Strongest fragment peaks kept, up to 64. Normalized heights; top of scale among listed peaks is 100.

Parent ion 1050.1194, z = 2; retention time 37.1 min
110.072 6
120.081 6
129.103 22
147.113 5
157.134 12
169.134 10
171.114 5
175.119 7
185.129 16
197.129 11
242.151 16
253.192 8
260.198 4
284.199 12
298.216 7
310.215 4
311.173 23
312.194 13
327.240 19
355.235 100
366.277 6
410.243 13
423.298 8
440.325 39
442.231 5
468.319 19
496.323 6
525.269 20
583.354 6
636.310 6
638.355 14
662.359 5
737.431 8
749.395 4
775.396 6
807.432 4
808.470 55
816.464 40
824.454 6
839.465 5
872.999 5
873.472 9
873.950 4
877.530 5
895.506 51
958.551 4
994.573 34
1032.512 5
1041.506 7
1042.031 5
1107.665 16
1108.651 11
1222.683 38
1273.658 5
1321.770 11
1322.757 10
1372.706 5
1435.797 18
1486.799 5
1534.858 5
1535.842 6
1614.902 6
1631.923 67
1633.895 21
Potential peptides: {"AILGLPVNVDIVSPGASHVIK": "firm"}
Explained intensity: 77% | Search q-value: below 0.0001 | Protein: Formate-dependent phosphoribosylglycinamide formyltransferase (purT, Q6M0Z5) | Location: 304-324 | Organism: Methanococcus maripaludis | Precursor neutral mass: 2098.224 Da
Assigned peaks:
mz,ion
147.113,y_1
260.198,y_2
496.323,y_4
583.354,y_5
808.470,y_8
895.506,y_9
994.573,y_10
1107.665,y_11
1222.683,y_12
1321.770,y_13
1435.797,y_14
1534.858,y_15
1631.923,y_16
816.464,y_16^2
872.999,y_17^2
185.129,b_2
298.216,b_3
355.235,b_4
468.319,b_5
129.103,y_1-18
1614.902,y_16-17
157.134,a_2
327.240,a_4
440.325,a_5
169.134,internal PV-28
171.114,internal LG
197.129,internal PV
284.199,internal ILG
310.215,internal LPV
311.173,internal PVN
410.243,internal PVNV
442.231,internal NVDI
525.269,internal PVNVD
638.355,internal PVNVDI
110.072,immonium H

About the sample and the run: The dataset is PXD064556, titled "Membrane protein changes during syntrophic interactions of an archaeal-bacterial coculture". The study covers Nitratidesulfovibrio vulgaris str. Hildenborough and Methanococcus maripaludis S2. The sample: material: whole cells; medium: CCMA medium, anaerobic, 37 °C; time: stationary phase. Digest: trypsin. Instrument = Orbitrap Exploris 480; fragmentation = HCD.